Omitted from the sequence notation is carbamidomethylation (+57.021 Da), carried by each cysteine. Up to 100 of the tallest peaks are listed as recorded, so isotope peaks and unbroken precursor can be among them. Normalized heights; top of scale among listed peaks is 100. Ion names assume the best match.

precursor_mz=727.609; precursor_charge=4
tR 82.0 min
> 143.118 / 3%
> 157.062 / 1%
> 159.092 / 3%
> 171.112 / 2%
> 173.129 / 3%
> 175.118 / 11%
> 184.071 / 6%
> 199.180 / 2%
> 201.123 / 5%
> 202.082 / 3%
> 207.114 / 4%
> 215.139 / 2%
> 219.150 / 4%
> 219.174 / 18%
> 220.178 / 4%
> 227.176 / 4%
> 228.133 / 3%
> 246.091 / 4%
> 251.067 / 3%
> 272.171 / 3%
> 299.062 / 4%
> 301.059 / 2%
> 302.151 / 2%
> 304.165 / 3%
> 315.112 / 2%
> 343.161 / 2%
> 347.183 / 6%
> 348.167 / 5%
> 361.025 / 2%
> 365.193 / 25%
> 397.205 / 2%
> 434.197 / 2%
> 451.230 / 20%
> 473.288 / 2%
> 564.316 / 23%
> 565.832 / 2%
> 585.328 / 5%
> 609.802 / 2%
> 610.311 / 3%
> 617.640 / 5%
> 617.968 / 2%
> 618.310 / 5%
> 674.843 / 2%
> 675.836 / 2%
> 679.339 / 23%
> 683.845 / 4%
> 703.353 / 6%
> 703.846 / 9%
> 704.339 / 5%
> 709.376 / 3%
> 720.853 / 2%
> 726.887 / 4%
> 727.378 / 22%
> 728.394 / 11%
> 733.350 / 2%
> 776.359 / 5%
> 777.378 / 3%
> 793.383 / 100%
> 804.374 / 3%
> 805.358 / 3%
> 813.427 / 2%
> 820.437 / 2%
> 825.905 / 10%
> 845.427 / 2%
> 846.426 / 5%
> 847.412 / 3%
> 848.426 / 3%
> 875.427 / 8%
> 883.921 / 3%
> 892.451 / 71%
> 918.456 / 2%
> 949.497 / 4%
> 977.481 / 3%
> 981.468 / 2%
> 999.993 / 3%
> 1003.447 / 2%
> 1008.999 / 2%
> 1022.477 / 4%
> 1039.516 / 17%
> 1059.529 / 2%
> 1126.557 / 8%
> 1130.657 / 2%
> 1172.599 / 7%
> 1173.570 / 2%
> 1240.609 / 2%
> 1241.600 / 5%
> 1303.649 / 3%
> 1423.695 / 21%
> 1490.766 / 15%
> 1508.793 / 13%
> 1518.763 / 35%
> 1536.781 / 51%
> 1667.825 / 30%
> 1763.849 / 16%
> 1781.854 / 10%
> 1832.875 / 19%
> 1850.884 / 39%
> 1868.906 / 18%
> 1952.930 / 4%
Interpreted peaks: 143.118 internal-GI-CO, 171.112 internal-GI, 173.129 internal-IS-CO, 175.118 y1, 184.071 internal-NS-H2O, 201.123 internal-IS, 202.082 internal-NS, 228.133 b2, 246.091 internal-MN, 302.151 internal-MGI, 304.165 y2, 343.161 internal-NDI, 347.183 b3-H2O, 348.167 b3-NH3, 365.193 b3, 434.197 y3-NH3, 451.230 y3, 564.316 y4, 609.802 b12-NH3++, 618.310 b12++, 674.843 b13-H2O++, 679.339 y5, 683.845 b13++, 703.353 b14-H2O++, 703.846 b14-NH3++, 776.359 y6-NH3, 793.383 y6, 825.905 b16-NH3++, 848.426 b8, 875.427 y7-NH3, 892.451 y7, 1022.477 b10, 1039.516 y8, 1126.557 y9, 1240.609 y10, 1423.695 b14, 1508.793 a15, 1518.763 b15-H2O, 1536.781 b15, 1667.825 b16, 1763.849 b17-H2O, 1781.854 b17, 1850.884 b18-H2O, 1868.906 b18
Best candidate: QVHPDTGISSK[+14.0157]AMGIMNSFVNDIFER [strong, 85%]; something else [very weak, 15%]
Modifications: methylation on K11; Formula: C126H199N35O40S2; Calculated mass: 2906.4055 Da; Cleavages seen: 18 of 25; Stretches of unproven order: Q1-V2, P4-I8, K11-A12

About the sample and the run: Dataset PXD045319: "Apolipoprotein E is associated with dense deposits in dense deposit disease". Species sampled: Homo sapiens. Recorded for this sample: material: laser-microdissected glomeruli (FFPE kidney biopsy); clinical group: C3 glomerulonephritis. The digestion used trypsin.